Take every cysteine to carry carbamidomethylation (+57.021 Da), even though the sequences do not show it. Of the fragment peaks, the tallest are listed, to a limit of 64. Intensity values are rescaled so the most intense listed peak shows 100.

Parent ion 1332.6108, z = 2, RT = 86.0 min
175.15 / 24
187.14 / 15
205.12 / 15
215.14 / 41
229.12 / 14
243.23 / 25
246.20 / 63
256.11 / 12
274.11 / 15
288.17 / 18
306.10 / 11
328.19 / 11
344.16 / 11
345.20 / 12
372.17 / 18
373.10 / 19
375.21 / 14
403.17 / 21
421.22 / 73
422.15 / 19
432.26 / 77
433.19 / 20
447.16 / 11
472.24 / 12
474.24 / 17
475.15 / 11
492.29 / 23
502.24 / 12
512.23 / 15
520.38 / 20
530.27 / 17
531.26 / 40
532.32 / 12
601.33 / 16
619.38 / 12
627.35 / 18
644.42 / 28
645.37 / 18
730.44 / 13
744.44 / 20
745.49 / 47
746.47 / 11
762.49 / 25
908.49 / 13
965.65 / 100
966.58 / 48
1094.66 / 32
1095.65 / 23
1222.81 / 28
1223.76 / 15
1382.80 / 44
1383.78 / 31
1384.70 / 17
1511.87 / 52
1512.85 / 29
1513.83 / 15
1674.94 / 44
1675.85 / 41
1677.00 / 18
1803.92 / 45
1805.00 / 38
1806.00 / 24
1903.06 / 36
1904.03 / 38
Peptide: EIFGTDVVEYECQEGYTLVGEAR (secure, 99%)
Modifications: only the fixed ones
Molecular formula: C116H174N28O42S
Theoretical neutral mass: 2663.2061 Da
Precursor error: +0.4 ppm
Cleavages seen: 18 of 22
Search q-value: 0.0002
Peak labels: 175.15 (y1); 215.14 (a2); 229.12 (y2-NH3); 243.23 (b2); 246.20 (y2); 372.17 (b3-H2O); 375.21 (y3); 432.26 (y4); 433.19 (y4 M+1); 447.16 (b4); 520.38 (a5); 530.27 (b5-H2O); 531.26 (y5); 532.32 (y5 M+1); 627.35 (y6-NH3); 644.42 (y6); 744.44 (b7-H2O); 745.49 (y7); 746.47 (y7 M+1); 762.49 (b7); 908.49 (y8); 965.65 (y9); 966.58 (y9 M+1); 1094.66 (y10); 1095.65 (y10 M+1); 1222.81 (y11); 1223.76 (y11 M+1); 1382.80 (y12); 1383.78 (y12 M+1); 1511.87 (y13); 1512.85 (y13 M+1); 1674.94 (y14); 1675.85 (y14 M+1); 1803.92 (y15); 1805.00 (y15 M+1); 1903.06 (y16); 1904.03 (y16 M+1)

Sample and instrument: Peptides were produced with trypsin as the protease. Fragmentation method: HCD. MS2 resolution: low (0.5 m/z tolerance).